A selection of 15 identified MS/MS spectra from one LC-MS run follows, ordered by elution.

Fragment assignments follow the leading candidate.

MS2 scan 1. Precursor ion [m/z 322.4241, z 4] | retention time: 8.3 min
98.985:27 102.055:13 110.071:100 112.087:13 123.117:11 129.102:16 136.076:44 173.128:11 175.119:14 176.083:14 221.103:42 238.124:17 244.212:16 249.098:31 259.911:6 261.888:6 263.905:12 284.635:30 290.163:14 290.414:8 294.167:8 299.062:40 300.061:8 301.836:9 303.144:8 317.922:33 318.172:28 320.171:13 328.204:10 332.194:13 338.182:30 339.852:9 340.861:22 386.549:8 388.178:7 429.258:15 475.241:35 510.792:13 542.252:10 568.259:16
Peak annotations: 338.18 y2, 475.24 y3, 238.12 y3++, 429.26 y6++, 510.79 y7++, 340.86 y7+++, 386.55 y8+++, 290.16 y8++++, 320.17 y2-H2O, 249.10 b2-H2O, 568.26 b4-H2O, 284.64 b4-H2O++, 102.06 a1, 317.92 parent-H2O++++, 294.17 internal HR, 110.07 immonium H, 112.09 immonium R-NH3, 136.08 immonium Y, 290.41 y8++++ M+1, 318.17 parent-H2O++++ M+1
Possible sequences:
1) EHYRLLHRY (confidence 99%)
Chemical formula: C59H87N19O14; Share of listed intensity explained: 63%

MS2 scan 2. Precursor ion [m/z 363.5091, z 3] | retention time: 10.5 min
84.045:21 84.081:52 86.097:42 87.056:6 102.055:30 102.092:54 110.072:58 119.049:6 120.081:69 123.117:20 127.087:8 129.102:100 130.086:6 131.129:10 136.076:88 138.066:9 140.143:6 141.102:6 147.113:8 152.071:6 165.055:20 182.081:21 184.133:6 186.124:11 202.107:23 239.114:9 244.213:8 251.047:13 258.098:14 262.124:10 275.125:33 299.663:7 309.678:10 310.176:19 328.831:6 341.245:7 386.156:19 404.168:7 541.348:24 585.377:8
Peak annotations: 182.08 y1, 310.18 y2, 275.13 b2, 138.07 b2++, 404.17 b3, 386.16 b3-H2O, 84.05 immonium E-H2O, 84.08 immonium K-NH3, 102.06 immonium E, 110.07 immonium H, 120.08 immonium F, 136.08 immonium Y
Possible sequences:
1) HHEFEVKY (confidence 95%)
Chemical formula: C51H69N13O14; Share of listed intensity explained: 48%

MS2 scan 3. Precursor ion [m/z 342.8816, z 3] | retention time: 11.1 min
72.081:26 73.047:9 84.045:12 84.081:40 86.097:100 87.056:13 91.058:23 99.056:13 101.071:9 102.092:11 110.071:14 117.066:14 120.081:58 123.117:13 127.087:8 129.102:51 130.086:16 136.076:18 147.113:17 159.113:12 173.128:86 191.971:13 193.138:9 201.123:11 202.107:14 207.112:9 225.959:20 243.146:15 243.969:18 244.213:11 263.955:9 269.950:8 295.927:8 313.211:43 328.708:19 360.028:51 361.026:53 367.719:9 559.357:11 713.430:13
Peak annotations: 147.11 y1, 559.36 y5, 328.71 y6++, 713.43 y7, 201.12 b2, 129.10 y1-H2O, 130.09 y1-NH3, 173.13 a2, 84.08 immonium K-NH3, 86.10 immonium L/I, 87.06 immonium N
Possible sequences:
1) SILGPGNIKK (confidence 99%)
Chemical formula: C46H83N13O13; Share of listed intensity explained: 41%

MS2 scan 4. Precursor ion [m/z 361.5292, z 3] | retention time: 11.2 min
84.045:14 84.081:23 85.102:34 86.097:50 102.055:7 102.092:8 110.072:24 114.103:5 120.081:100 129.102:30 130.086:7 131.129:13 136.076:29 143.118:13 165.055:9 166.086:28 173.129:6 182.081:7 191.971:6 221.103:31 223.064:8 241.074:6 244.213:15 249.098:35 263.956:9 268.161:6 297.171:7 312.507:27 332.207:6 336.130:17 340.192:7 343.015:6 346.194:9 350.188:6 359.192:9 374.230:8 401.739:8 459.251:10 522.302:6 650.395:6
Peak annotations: 166.09 y1, 522.30 y4, 650.40 y5, 374.23 y6++, 249.10 b2, 336.13 b3, 359.19 b6++, 459.25 b8++, 350.19 b6-H2O++, 84.05 a1, 221.10 a2, 84.08 immonium K-NH3, 86.10 immonium L/I, 110.07 immonium H, 120.08 immonium F
Possible sequences:
1) (pyro)-QHSPKRISF (confidence 99%)
Chemical formula: C49H75N15O13; Share of listed intensity explained: 56%

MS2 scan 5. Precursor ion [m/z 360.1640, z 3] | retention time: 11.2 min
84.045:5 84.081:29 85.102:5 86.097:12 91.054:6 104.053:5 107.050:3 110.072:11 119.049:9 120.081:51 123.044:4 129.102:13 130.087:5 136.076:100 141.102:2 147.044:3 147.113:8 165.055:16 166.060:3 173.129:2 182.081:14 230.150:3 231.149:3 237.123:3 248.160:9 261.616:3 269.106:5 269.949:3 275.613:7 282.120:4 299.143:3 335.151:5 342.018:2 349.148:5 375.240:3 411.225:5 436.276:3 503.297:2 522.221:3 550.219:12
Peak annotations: 182.08 y1, 269.11 b2, 550.22 b5, 275.61 b5++, 349.15 b6++, 522.22 a5, 282.12 internal HSG, 104.05 immonium M, 110.07 immonium H, 120.08 immonium F, 136.08 immonium Y
Possible sequences:
1) MHSGHFVTY (confidence 95%)
Chemical formula: C49H67N13O13S; Share of listed intensity explained: 56%

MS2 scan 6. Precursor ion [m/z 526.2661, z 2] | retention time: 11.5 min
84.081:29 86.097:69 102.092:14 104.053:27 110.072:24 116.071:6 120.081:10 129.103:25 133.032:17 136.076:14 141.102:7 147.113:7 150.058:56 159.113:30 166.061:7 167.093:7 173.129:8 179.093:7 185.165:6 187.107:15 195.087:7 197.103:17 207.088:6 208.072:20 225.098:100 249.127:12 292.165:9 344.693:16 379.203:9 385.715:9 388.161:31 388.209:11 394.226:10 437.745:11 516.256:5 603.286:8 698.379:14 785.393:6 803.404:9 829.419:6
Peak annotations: 150.06 y1, 249.13 y2, 225.10 b2, 388.16 b3, 516.26 b4, 603.29 b5, 803.40 b7, 207.09 b2-H2O, 785.39 b7-H2O, 197.10 a2, 159.11 internal SV-CO, 187.11 internal SV, 292.17 internal YK, 84.08 immonium K-NH3, 86.10 immonium L/I, 104.05 immonium M, 110.07 immonium H, 136.08 immonium Y
Possible sequences:
1) SHYKSISVM (confidence 99%)
Chemical formula: C46H74N12O14S; Share of listed intensity explained: 66%

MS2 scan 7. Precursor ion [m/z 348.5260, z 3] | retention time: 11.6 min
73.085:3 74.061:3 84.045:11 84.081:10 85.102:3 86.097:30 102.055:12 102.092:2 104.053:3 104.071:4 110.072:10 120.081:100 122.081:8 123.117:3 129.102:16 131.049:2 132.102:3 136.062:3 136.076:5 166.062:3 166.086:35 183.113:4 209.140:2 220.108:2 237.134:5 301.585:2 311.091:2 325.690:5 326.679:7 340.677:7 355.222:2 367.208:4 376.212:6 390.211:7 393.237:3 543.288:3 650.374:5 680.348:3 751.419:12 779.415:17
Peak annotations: 166.09 y1, 237.13 b2, 393.24 b3, 650.37 b6, 325.69 b6++, 779.42 b7, 390.21 b7++, 376.21 b3-NH3, 209.14 a2, 751.42 a7, 74.06 immonium T, 84.05 immonium E-H2O, 102.06 immonium E, 110.07 immonium H, 120.08 immonium F
Possible sequences:
1) VHRVTGEVF (confidence 99%)
Chemical formula: C47H74N14O13; Share of listed intensity explained: 63%

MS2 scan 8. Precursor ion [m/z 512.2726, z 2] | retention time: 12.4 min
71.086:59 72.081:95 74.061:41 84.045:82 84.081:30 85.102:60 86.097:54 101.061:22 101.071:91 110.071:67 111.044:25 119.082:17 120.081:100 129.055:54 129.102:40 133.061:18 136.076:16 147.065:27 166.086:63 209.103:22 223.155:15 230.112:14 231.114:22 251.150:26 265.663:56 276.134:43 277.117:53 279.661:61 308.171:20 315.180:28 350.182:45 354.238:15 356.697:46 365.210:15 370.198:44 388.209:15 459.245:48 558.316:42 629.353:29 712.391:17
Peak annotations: 166.09 y1, 251.15 b2, 388.21 b3, 459.25 b4, 558.32 b5, 279.66 b5++, 629.35 b6, 315.18 b6++, 276.13 y2-H2O, 277.12 y2-NH3, 370.20 b3-H2O, 712.39 b7-H2O, 356.70 b7-H2O++, 223.16 a2, 209.10 internal HA, 230.11 internal TQ, 308.17 internal HAV, 72.08 immonium V, 74.06 immonium T, 84.05 immonium Q-NH3, 86.10 immonium L/I, 101.07 immonium Q, 110.07 immonium H, 120.08 immonium F
Possible sequences:
1) HLHAVATQF (confidence 99%)
Chemical formula: C47H70N14O12; Share of listed intensity explained: 68%

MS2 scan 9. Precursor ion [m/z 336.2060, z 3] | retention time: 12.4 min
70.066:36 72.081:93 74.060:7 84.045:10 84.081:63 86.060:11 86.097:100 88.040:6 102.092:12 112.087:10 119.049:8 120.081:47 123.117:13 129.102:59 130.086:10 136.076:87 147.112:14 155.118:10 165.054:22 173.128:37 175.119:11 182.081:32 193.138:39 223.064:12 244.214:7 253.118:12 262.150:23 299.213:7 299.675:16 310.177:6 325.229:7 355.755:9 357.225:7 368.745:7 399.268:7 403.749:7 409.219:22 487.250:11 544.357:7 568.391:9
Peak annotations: 182.08 y1, 253.12 y2, 403.75 y7++, 357.23 b3, 368.75 b7-H2O++, 173.13 a2, 72.08 immonium V, 84.08 immonium K-NH3, 86.10 immonium L/I, 112.09 immonium R-NH3, 136.08 immonium Y
Possible sequences:
1) SLRVAKVAY (confidence 98%)
Chemical formula: C46H79N13O12; Share of listed intensity explained: 50%

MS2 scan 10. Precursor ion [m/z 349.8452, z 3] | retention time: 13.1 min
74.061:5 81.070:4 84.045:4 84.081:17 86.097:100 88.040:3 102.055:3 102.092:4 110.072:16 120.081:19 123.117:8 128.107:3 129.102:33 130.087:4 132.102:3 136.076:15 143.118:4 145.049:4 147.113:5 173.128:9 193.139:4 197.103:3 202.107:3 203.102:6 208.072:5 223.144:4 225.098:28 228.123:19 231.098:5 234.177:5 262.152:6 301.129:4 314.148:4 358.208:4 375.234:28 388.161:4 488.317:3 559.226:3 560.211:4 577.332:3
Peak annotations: 132.10 y1, 375.23 y3, 488.32 y4, 225.10 b2, 388.16 b3, 560.21 b5, 358.21 y3-NH3, 197.10 a2, 301.13 internal HY, 86.10 immonium L/I, 88.04 immonium D, 110.07 immonium H, 136.08 immonium Y
Possible sequences:
1) SHYDGIRSL (confidence 99%)
Chemical formula: C45H70N14O15; Share of listed intensity explained: 53%

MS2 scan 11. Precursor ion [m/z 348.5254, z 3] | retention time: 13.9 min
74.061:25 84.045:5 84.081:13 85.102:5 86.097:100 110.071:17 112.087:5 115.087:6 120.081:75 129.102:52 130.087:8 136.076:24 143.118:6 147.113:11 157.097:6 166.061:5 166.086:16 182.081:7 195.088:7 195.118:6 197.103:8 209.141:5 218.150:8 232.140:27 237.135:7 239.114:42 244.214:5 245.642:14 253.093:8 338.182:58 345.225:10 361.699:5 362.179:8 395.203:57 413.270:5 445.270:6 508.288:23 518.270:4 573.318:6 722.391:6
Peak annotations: 182.08 y1, 395.20 y3, 508.29 y4, 239.11 b2, 338.18 b3, 518.27 b5-H2O, 74.06 a1, 209.14 internal HV-CO, 237.14 internal HV, 86.10 immonium L/I, 110.07 immonium H, 112.09 immonium R-NH3, 136.08 immonium Y
Possible sequences:
1) THVPTLGRY (confidence 99%)
Chemical formula: C47H74N14O13; Share of listed intensity explained: 53%

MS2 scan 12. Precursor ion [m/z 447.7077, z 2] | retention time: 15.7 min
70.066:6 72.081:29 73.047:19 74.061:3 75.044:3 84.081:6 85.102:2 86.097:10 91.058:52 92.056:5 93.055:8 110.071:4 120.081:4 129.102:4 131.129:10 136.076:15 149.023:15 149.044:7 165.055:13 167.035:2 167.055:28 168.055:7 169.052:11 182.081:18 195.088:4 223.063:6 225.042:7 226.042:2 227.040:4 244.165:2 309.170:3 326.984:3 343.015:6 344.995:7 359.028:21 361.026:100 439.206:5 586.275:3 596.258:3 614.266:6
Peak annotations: 182.08 y1, 195.09 b2, 614.27 b7, 596.26 b7-H2O, 586.28 a7, 72.08 immonium V, 110.07 immonium H, 120.08 immonium F, 136.08 immonium Y
Possible sequences:
1) GHGSFGAVY (confidence 90%)
Chemical formula: C41H55N11O12; Share of listed intensity explained: 18%

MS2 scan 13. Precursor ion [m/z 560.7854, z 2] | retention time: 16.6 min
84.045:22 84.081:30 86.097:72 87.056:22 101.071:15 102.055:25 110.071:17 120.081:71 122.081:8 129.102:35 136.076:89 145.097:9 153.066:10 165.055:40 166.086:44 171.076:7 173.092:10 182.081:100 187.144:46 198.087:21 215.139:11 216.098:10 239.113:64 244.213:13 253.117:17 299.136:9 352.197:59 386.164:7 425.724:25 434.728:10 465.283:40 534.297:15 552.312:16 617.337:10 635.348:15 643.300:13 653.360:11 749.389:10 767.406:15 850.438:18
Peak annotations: 182.08 y1, 253.12 y2, 239.11 b2, 352.20 b3, 465.28 b4, 552.31 b5, 653.36 b6, 767.41 b7, 434.73 b8++, 534.30 b5-H2O, 635.35 b6-H2O, 749.39 b7-H2O, 850.44 b8-H2O, 425.72 b8-H2O++, 145.10 internal TA-CO, 173.09 internal TA, 198.09 internal TN-H2O, 216.10 internal TN, 86.10 immonium L/I, 87.06 immonium N, 110.07 immonium H, 136.08 immonium Y
Possible sequences:
1) THLLSTNTAY (confidence 99%)
Chemical formula: C49H77N13O17; Share of listed intensity explained: 62%

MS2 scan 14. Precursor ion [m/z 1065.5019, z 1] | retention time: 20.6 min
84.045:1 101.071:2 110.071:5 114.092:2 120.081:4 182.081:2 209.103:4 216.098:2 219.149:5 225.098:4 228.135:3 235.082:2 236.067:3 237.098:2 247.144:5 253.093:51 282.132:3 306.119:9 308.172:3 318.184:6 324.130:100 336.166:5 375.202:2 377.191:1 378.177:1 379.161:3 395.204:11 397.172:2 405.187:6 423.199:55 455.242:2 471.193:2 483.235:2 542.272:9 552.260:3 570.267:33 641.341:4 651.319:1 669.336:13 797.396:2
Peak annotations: 182.08 y1, 397.17 y3, 253.09 b2, 324.13 b3, 423.20 b4, 570.27 b5, 669.34 b6, 797.40 b7, 379.16 y3-H2O, 405.19 b4-H2O, 552.26 b5-H2O, 651.32 b6-H2O, 225.10 a2, 395.20 a4, 542.27 a5, 641.34 a6, 209.10 internal HA, 216.10 internal QS, 219.15 internal VF-CO, 228.14 internal VQ, 247.14 internal VF, 308.17 internal HAV, 318.18 internal AVF, 375.20 internal FVQ, 455.24 internal HAVF, 84.05 immonium Q-NH3, 101.07 immonium Q, 110.07 immonium H, 120.08 immonium F
Possible sequences:
1) DHAVFVQSY (confidence 99%)
Chemical formula: C49H68N12O15; Share of listed intensity explained: 91%

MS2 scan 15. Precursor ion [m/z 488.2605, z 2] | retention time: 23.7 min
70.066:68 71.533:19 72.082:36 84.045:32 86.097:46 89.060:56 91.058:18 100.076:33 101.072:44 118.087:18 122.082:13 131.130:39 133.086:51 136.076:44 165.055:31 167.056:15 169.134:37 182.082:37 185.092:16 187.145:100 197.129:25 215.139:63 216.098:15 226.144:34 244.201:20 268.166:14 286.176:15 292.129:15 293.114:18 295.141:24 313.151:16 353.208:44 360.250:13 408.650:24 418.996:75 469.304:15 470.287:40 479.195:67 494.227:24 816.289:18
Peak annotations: 182.08 y1, 494.23 y4, 215.14 b2, 286.18 b3, 292.13 y2-H2O, 293.11 y2-NH3, 197.13 b2-H2O, 268.17 b3-H2O, 187.15 a2, 295.14 internal PSQ-H2O, 313.15 internal PSQ, 70.07 immonium P, 72.08 immonium V, 84.05 immonium Q-NH3, 86.10 immonium L/I, 101.07 immonium Q, 136.08 immonium Y
Possible sequences:
1) TLAPVPSQY (confidence 99%)
Chemical formula: C45H70N10O14; Share of listed intensity explained: 47%

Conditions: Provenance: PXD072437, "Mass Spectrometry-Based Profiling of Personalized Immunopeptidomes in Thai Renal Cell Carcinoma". Sample organism: Homo sapiens. Immunopeptidomes of renal cell carcinoma tumours from 13 patients were profiled to find tumour-specific HLA class I ligands and neoantigens. Patient exome sequencing gave personalised protein databases. Peptides were identified by database search and de novo sequencing, and each tumour's peptides were fractionated and run as a fraction series. Sample conditions: material: kidney tumour tissue; clinical group: renal cell carcinoma; extract: HLA class I immunopeptides (W6/32 immunoprecipitation); fraction: 1. The spectra come from peptides that were not subjected to protease digestion. The experiment used Q Exactive HF as its mass spectrometer.